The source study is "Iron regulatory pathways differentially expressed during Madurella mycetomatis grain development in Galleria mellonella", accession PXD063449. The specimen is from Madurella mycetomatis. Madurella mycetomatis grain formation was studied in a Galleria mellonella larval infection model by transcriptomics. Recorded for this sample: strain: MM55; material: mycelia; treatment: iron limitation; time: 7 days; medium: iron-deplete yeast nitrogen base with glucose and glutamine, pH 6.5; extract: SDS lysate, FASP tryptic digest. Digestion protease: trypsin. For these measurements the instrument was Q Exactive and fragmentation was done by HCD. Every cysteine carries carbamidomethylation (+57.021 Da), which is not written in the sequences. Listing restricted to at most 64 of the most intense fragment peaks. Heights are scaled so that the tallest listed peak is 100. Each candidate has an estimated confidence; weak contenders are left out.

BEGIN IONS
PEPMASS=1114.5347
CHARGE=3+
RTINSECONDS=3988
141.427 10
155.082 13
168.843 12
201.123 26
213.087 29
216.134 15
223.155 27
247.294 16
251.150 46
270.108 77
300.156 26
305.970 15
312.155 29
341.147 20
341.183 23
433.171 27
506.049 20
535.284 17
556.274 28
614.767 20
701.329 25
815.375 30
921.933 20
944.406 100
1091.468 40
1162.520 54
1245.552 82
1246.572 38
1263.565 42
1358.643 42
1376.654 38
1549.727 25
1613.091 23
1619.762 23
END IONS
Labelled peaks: 251.15 = b2, 701.33 = b6, 815.38 = b7, 944.41 = b8, 1091.47 = b9, 1162.52 = b10, 1263.57 = b11, 1376.65 = b12, 201.12 = y2-H2O, 1245.55 = b11-H2O, 1358.64 = b12-H2O, 223.16 = a2, 155.08 = PG internal, 213.09 = PD internal, 216.13 = SK internal, 270.11 = PGD internal, 300.16 = VAE internal, 312.16 = PDV internal, 341.15 = PGDA internal, 433.17 = YGPD internal, 556.27 = PGDASK internal
Suggested sequence: HIASYENEFATLPGDASKPYTVYGPDVAEVT
Confidence: strong
Modifications: none; Elemental formula: C151H221N35O51; Error: +1.4 ppm; Intensity explained: 76%; Bonds covered: 8 of 30; Protein: Elongation factor 1-beta (MMYC01_202552, A0A175W804); Observed mass: 3340.582 Da; Cleavage: one end was not made by the enzyme